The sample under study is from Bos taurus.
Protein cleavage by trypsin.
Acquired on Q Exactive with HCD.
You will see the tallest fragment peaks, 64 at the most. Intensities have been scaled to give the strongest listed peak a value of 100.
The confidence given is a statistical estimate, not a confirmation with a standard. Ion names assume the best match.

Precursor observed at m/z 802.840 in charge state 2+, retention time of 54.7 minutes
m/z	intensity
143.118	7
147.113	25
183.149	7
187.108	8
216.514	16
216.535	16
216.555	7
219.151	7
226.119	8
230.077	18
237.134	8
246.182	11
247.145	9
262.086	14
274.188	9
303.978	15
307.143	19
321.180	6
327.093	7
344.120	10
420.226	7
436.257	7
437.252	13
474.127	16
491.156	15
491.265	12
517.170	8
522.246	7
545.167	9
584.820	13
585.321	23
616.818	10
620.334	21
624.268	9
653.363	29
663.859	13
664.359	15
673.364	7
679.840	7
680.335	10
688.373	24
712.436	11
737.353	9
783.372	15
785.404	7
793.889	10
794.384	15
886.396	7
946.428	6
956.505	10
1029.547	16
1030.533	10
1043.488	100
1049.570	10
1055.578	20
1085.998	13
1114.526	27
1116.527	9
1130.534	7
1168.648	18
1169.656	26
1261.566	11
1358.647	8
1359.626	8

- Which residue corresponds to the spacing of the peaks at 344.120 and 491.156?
  With a residue mass of 147.035, methionine (M) with oxidation matches the gap of 147.036.

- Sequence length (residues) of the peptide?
  The peptide is 13 residues long.

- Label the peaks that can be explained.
  y1+ = 147.113, y2+ = 307.143, y3+ = 420.226, y4+ = 491.265, y6+ = 783.372, y7+ = 946.428, y8+ = 1043.488, y8++ = 522.246, y9+ = 1114.526, y10+ = 1261.566, b2+ = 230.077, b3+ = 344.120, b4+ = 491.156, b3-NH3+ = 327.093, b4-NH3+ = 474.127, b5-NH3+ = 545.167, int. PYYEA = 624.268, int. PYYEAL = 737.353

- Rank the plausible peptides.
  1. DNNM[Oxidation]APYYEALC[Carbamidomethyl]K [99%]

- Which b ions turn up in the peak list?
  b2, b3 and b4.

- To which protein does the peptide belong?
  26S proteasome non-ATPase regulatory subunit 6 (PSMD6, Q3T0B2), residues 47 to 59.

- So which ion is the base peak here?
  That's y8+ at m/z 1043.488, in other words the last 8 residues (PYYEALCK), charge 1+.